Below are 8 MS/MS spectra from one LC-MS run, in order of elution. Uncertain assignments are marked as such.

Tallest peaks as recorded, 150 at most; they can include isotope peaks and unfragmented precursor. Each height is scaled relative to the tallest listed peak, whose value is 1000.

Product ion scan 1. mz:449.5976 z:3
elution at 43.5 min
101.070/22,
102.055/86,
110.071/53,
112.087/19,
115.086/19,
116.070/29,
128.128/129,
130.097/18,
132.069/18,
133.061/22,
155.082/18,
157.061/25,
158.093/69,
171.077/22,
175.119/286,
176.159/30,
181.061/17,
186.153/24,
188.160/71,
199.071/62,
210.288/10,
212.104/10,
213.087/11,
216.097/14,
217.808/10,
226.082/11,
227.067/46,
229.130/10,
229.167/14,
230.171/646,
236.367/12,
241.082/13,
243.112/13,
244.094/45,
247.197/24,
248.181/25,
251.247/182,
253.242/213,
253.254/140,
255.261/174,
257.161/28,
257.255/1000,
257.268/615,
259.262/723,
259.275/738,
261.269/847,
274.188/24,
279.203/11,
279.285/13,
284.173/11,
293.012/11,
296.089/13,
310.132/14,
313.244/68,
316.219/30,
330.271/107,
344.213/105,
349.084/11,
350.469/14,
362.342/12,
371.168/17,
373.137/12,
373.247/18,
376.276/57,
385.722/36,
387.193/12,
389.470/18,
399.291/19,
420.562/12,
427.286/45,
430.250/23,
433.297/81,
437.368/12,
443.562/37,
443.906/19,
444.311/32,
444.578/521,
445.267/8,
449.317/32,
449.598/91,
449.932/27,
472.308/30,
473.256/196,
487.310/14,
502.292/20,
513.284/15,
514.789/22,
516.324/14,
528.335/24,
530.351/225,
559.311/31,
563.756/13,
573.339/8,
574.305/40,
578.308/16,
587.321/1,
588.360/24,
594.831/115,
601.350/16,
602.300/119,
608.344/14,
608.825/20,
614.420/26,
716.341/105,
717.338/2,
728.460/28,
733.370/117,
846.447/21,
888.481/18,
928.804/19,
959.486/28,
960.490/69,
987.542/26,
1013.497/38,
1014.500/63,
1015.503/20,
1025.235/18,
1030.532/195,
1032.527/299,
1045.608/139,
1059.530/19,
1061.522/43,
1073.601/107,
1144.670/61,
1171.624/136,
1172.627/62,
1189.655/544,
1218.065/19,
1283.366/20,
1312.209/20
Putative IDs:
1) (+229.16)-NEENK(+229.16)VR	0.85
Ion assignments: 102.055 = immonium E; 112.087 = immonium R-NH3; 128.128 = tag reporter; 158.093 = y1-NH3; 175.119 = y1; 230.171 = intact tag; 257.161 = y2-NH3; 274.188 = y2; 316.219 = a1; 344.213 = b1; 373.247 = y4^2+; 445.267 = a2; 449.598 = prec^3+; 449.932 = prec^3+ isotope; 473.256 = b2; 502.292 = y6^2+; 574.305 = a3; 602.300 = b3; 614.420 = y3-NH3; 716.341 = b4; 717.338 = b4 isotope; 728.460 = y4-NH3; 1045.608 = a5; 1073.601 = b5

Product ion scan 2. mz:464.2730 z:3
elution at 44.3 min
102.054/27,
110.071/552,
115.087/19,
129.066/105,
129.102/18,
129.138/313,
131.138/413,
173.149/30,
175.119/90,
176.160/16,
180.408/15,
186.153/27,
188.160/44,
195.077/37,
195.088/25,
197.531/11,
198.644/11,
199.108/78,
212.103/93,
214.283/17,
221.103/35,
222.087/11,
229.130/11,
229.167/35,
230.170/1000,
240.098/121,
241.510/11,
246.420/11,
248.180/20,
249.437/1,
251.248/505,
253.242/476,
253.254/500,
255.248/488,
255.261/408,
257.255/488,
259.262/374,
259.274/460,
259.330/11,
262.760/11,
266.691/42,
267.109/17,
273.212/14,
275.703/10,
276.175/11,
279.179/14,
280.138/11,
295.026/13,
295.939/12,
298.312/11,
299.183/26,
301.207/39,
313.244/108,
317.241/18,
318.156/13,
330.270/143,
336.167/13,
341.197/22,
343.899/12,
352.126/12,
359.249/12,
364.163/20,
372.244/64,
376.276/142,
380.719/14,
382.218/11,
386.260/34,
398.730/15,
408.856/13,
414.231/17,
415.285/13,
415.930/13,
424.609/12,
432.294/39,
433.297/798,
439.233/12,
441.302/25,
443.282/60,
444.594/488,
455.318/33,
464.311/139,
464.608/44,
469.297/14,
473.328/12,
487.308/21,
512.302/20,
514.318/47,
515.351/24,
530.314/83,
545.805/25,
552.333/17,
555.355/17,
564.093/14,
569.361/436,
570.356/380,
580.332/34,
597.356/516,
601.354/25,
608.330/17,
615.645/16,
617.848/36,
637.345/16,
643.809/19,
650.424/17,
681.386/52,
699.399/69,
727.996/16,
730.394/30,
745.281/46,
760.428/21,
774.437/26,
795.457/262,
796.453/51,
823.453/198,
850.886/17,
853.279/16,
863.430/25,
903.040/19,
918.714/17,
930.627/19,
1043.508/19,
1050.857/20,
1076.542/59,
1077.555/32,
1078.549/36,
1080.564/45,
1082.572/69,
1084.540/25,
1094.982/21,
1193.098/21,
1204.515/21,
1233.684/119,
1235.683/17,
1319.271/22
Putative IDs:
1) (+229.16)-AAASAEEK(+229.16)R	0.90
Ion assignments: 102.054 = immonium E; 129.138 = tag reporter; 131.138 = tag reporter; 175.119 = y1; 230.170 = intact tag; 266.691 = y2^2+; 273.212 = a1; 301.207 = b1; 372.244 = b2; 415.285 = a3; 443.282 = b3; 512.302 = b4-H2O; 515.351 = y2-NH3; 530.314 = b4; 545.805 = y8^2+; 601.354 = b5; 730.394 = b6

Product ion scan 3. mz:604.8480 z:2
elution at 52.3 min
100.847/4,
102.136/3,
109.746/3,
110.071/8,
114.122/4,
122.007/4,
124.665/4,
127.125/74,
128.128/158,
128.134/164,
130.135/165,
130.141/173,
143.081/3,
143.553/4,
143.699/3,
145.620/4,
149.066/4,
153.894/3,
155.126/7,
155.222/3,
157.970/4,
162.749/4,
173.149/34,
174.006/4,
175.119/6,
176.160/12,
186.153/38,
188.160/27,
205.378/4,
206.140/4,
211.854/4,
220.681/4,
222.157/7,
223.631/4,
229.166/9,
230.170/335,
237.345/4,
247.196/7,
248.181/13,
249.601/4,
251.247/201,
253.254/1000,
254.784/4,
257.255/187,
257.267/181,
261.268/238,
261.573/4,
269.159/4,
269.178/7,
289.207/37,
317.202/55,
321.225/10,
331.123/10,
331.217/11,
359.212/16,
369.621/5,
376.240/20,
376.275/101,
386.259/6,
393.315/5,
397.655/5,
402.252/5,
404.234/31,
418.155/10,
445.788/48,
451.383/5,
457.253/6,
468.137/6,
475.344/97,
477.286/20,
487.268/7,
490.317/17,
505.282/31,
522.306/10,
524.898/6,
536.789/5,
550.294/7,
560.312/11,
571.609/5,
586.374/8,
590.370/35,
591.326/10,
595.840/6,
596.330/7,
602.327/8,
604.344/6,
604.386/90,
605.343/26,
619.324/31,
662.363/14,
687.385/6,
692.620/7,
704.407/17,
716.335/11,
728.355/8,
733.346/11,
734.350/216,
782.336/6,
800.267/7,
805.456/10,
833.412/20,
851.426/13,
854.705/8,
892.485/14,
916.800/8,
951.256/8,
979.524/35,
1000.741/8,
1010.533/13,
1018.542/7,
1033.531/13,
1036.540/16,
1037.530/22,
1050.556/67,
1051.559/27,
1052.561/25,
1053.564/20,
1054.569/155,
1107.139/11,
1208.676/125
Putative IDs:
1) (+229.16)-SSTNDVK(+229.16)	0.90
Ion assignments: 127.125 = tag reporter; 128.128 = tag reporter; 128.134 = tag reporter; 130.135 = tag reporter; 130.141 = tag reporter; 230.170 = intact tag; 289.207 = a1; 317.202 = b1; 331.123 = int(TND); 376.240 = a2; 376.275 = y1; 404.234 = b2; 418.155 = int(STND); 475.344 = y2; 477.286 = a3; 487.268 = b3-H2O; 505.282 = b3; 590.370 = y3; 591.326 = a4; 595.840 = prec-H2O^2+; 596.330 = prec-NH3^2+; 619.324 = b4; 687.385 = y4-NH3; 704.407 = y4; 716.335 = b5-H2O; 734.350 = b5; 805.456 = y5; 833.412 = b6; 892.485 = y6

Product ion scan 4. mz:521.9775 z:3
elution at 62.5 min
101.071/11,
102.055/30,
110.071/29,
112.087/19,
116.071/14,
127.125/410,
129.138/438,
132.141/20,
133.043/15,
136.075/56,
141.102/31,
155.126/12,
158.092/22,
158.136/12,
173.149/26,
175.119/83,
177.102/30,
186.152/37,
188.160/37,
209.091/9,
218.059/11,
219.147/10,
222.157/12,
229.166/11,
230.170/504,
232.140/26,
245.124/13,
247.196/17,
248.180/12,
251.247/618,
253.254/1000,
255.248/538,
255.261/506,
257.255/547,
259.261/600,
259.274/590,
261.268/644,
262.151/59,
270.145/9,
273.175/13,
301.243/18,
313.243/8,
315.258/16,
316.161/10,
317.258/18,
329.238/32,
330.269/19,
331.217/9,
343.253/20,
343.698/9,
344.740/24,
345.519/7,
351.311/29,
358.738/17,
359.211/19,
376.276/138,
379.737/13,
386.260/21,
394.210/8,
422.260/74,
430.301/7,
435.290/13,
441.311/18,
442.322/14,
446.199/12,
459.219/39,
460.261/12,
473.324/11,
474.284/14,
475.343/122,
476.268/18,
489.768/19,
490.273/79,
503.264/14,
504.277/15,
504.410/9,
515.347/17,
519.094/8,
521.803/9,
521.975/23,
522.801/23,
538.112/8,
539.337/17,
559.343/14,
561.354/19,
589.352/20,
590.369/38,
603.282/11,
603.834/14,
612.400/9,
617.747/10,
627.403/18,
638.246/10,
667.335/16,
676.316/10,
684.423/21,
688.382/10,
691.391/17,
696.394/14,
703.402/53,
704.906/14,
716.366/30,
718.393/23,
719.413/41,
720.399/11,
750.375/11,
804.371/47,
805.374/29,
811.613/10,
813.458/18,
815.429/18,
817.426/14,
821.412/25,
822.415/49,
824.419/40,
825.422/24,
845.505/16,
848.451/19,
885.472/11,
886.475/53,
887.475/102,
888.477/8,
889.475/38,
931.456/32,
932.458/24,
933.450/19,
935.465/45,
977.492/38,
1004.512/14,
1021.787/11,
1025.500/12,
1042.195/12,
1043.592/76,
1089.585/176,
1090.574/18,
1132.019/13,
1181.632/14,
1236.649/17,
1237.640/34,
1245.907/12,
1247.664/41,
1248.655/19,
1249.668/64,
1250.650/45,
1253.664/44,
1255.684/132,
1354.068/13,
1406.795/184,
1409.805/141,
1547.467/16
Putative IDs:
1) (+229.16)-K(+229.16)EEEDVK(+229.16)	0.90
Ion assignments: 102.055 = immonium E; 127.125 = tag reporter; 129.138 = tag reporter; 230.170 = intact tag; 358.738 = b2^2+; 376.276 = y1; 475.343 = y2; 521.975 = prec^3+; 590.369 = y3; 719.413 = y4; 845.505 = b3; 848.451 = y5; 977.492 = y6; 1089.585 = b5

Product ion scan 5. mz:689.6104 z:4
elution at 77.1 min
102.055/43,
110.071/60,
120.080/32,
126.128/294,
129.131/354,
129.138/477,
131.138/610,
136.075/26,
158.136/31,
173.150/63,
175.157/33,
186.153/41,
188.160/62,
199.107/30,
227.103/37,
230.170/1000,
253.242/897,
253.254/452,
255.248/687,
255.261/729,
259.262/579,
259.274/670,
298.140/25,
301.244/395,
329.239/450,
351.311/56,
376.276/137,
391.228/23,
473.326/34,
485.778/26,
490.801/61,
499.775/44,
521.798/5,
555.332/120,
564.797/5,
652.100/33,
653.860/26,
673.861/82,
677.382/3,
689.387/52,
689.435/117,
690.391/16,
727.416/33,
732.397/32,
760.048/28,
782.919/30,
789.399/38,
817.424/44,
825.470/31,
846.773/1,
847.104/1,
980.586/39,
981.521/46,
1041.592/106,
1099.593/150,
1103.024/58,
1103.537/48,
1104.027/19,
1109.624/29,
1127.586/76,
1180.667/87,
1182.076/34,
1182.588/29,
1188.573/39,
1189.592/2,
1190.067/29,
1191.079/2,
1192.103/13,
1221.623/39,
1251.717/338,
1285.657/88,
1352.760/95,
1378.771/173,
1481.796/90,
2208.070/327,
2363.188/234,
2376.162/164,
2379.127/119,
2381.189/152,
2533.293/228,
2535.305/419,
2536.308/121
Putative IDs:
1) (+229.16)-VPEATRDEM(+15.99)ETAAESC(+57.02)K(+229.16)K(+229.16)	0.99
Ion assignments: 102.055 = immonium E; 126.128 = tag reporter; 129.131 = tag reporter; 129.138 = tag reporter; 131.138 = tag reporter; 230.170 = intact tag; 298.140 = int(PEA); 301.244 = a1; 329.239 = b1; 376.276 = y1; 490.801 = y4^2+; 499.775 = b7^2+; 555.332 = b3; 727.416 = b5; 732.397 = y9-H2O^2+; 980.586 = y4; 981.521 = b7-NH3; 1099.593 = a8; 1109.624 = y5; 1127.586 = b8; 1180.667 = y6; 1182.076 = b17-NH3^2+; 1182.588 = b17-NH3^2+ isotope; 1251.717 = y7; 1352.760 = y8; 1481.796 = y9; 2363.188 = y17-CH4SO

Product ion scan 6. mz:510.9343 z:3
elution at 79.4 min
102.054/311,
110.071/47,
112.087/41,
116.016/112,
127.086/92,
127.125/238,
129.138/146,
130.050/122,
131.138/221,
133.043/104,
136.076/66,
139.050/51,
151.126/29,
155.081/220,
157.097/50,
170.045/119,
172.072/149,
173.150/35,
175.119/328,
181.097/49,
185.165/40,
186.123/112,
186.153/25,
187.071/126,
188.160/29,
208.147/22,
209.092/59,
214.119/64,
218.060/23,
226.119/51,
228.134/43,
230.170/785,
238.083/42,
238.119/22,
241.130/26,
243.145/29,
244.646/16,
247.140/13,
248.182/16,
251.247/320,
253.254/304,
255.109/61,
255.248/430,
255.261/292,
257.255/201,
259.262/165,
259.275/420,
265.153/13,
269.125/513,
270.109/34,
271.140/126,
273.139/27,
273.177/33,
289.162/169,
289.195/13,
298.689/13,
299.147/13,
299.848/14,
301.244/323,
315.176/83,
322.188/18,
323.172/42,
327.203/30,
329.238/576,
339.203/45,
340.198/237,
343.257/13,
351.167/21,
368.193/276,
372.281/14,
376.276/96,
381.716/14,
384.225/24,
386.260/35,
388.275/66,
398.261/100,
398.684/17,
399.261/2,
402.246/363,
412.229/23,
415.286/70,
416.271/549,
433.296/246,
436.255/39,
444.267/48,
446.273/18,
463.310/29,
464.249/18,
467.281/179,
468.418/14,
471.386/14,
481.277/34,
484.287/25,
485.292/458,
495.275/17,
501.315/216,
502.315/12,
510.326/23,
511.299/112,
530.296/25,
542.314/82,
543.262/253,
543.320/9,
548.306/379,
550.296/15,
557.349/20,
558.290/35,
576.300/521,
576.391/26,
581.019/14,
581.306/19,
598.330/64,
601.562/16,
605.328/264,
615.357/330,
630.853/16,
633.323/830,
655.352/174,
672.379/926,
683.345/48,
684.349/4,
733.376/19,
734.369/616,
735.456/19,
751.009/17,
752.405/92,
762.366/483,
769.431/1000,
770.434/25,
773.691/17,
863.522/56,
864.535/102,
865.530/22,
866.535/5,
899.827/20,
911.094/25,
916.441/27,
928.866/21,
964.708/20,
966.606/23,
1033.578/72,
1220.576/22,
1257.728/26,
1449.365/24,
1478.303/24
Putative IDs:
1) (+229.16)-VSC(+57.02)GEPGNVINR	0.99
Ion assignments: 102.054 = immonium E; 112.087 = immonium R-NH3; 127.086 = int(PG-CO); 127.125 = tag reporter; 129.138 = tag reporter; 131.138 = tag reporter; 133.043 = immonium C(cam); 155.081 = int(PG); 172.072 = int(GN); 175.119 = y1; 186.123 = int(NV-CO); 187.071 = int(GE); 214.119 = int(NV); 218.060 = int(C(+57.02)G); 228.134 = int(IN); 230.170 = intact tag; 269.125 = int(PGN); 271.140 = int(GNV); 289.162 = y2; 301.244 = a1; 327.203 = int(NVI); 329.238 = b1; 368.193 = int(PGNV); 384.225 = int(GNVI); 388.275 = a2; 398.261 = b2-H2O; 399.261 = b2-H2O isotope; 402.246 = y3; 416.271 = b2; 481.277 = int(PGNVI); 484.287 = y4-NH3; 501.315 = y4; 502.315 = y4 isotope; 548.306 = a3; 558.290 = b3-H2O; 576.300 = b3; 598.330 = y5-NH3; 605.328 = a4; 615.357 = y5; 633.323 = b4; 655.352 = y6-NH3; 672.379 = y6; 734.369 = a5; 752.405 = y7-NH3; 762.366 = b5; 769.431 = y7; 770.434 = y7 isotope; 916.441 = b7

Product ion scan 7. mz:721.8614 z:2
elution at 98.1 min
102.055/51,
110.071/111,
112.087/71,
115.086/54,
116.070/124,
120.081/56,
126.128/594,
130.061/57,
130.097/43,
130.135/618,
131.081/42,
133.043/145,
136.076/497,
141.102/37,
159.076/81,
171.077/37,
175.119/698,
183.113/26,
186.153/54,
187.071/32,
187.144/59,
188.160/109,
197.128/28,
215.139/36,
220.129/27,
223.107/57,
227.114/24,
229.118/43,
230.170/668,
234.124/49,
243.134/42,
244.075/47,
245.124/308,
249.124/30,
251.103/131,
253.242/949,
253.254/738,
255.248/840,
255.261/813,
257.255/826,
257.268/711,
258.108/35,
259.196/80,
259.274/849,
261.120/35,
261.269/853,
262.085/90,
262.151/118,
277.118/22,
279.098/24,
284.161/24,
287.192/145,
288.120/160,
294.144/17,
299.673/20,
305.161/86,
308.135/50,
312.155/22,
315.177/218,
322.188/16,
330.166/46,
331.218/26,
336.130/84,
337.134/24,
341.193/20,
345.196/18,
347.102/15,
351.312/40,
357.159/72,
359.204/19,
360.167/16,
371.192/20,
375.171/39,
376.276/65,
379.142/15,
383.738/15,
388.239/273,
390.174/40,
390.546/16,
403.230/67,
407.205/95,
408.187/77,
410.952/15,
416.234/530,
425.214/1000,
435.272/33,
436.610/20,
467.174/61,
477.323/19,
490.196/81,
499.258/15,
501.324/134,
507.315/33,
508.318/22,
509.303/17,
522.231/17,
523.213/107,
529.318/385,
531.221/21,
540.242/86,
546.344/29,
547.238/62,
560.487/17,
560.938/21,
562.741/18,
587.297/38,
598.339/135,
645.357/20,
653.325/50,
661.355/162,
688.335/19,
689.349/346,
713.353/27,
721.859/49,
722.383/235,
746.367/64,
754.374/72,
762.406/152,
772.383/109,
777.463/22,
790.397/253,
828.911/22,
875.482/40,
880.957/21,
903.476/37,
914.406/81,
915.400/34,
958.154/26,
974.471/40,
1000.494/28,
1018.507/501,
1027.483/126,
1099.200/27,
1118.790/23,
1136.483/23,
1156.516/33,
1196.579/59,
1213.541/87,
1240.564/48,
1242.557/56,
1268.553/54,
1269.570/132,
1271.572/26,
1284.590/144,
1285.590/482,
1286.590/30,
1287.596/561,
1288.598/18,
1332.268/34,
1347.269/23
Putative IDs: none found

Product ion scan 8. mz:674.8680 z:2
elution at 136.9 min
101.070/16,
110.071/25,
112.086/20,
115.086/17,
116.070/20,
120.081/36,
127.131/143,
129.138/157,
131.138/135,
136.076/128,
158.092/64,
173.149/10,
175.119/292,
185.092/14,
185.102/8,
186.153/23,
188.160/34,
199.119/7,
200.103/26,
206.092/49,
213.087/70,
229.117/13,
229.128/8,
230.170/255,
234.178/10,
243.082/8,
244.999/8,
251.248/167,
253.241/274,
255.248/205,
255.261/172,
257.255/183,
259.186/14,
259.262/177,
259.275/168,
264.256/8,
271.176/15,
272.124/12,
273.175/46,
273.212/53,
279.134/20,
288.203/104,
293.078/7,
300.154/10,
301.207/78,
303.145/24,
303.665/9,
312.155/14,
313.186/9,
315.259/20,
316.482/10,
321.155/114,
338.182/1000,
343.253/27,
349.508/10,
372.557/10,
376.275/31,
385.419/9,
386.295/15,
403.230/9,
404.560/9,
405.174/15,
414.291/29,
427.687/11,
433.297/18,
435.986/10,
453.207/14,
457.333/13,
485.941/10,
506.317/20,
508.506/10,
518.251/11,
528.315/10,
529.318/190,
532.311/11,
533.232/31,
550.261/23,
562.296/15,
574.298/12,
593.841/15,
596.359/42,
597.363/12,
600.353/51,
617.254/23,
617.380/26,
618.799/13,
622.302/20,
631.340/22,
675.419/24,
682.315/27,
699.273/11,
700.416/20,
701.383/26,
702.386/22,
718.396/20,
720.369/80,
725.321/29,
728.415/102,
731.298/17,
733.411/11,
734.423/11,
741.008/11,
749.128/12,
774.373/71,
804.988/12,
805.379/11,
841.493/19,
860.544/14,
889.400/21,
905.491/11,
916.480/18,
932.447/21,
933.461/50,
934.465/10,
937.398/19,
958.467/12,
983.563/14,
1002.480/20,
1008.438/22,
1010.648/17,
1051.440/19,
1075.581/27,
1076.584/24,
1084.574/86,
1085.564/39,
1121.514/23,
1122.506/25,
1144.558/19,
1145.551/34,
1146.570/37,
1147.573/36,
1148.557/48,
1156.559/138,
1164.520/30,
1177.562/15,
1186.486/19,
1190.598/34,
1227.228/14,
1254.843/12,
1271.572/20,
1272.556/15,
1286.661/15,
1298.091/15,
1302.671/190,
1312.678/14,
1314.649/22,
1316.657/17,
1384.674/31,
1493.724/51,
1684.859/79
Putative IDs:
1) (+229.16)-LYPDLDDLR	0.60
Ion assignments: 112.086 = immonium R-NH3; 127.131 = tag reporter; 129.138 = tag reporter; 131.138 = tag reporter; 136.076 = immonium Y; 158.092 = y1-NH3; 175.119 = y1; 230.170 = intact tag; 271.176 = y2-NH3; 288.203 = y2; 315.259 = a1; 343.253 = b1; 403.230 = y3; 506.317 = b2; 518.251 = y4; 631.340 = y5; 718.396 = b4

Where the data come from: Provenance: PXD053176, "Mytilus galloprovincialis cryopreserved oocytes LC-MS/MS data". Source species: Mytilus galloprovincialis. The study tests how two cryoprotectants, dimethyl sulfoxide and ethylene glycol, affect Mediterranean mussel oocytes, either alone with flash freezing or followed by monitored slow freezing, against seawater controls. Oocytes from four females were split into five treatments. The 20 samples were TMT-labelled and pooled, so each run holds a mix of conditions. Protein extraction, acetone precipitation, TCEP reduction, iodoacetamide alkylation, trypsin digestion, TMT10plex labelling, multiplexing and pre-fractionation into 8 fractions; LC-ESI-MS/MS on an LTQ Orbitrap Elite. Recorded for this sample: material: oocytes; multiplexed conditions: seawater control, DMSO 1.5 M, ethylene glycol 1.5 M, each cryoprotectant with flash freezing or monitored slow freezing; fraction: 3. Protease used: trypsin. For these measurements the instrument was LTQ Orbitrap Elite.